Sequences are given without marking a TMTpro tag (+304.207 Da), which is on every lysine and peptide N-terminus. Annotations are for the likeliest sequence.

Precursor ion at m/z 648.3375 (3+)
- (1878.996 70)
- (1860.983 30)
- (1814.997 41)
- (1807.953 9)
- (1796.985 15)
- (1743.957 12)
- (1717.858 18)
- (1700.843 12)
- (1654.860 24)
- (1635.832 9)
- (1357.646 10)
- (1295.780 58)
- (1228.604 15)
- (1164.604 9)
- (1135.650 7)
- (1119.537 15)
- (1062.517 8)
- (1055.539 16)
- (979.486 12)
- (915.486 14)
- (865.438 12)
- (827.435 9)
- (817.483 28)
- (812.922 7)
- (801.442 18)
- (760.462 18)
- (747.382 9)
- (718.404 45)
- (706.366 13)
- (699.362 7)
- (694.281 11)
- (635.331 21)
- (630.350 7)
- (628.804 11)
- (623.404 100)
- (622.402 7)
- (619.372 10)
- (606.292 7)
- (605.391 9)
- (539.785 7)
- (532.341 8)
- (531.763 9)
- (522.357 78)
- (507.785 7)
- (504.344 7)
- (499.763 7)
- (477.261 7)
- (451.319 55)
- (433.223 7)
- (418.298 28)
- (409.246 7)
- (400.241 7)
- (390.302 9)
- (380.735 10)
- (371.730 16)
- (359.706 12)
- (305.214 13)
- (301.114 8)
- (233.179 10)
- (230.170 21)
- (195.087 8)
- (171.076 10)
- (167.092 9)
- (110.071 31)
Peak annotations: y1 at 451.32, y2 at 522.36, y3 at 623.40, y4 at 760.46, y4++ at 380.74, y5 at 817.48, y5++ at 409.25, y7++ at 539.79, b1 at 418.30, b2 at 532.34, b4 at 718.40, b5 at 865.44, b6 at 979.49, y3-H2O at 605.39, y4-H2O++ at 371.73, y5-H2O++ at 400.24, y7-CH4SO++ at 507.79, b5-CH4SO at 801.44, b6-CH4SO at 915.49, b7-CH4SO at 1062.52, b8-CH4SO at 1119.54, b10-CH4SO at 1357.65, a1 at 390.30, a2 at 504.34, a3 at 619.37, int GH-CO at 167.09, int GH at 195.09, int NDA at 301.11, imm(H) at 110.07, tag ion at 305.21
Call: INDAM[Oxidation]NM[Oxidation]GHTAK, near certain
Formula: C68[13C]14H137N19[15N]4O26S2
Monoisotopic mass: 1941.9898 Da
Precursor error: +0.5 ppm
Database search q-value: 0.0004
Protein's organism: Mus musculus

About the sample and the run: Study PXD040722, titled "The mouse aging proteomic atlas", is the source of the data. Organism of origin: Mus musculus. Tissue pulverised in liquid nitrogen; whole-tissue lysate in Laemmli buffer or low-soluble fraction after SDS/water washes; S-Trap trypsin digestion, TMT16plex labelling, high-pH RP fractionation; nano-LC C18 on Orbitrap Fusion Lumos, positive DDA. Protease: trypsin. MS/MS acquired on Orbitrap Fusion Lumos.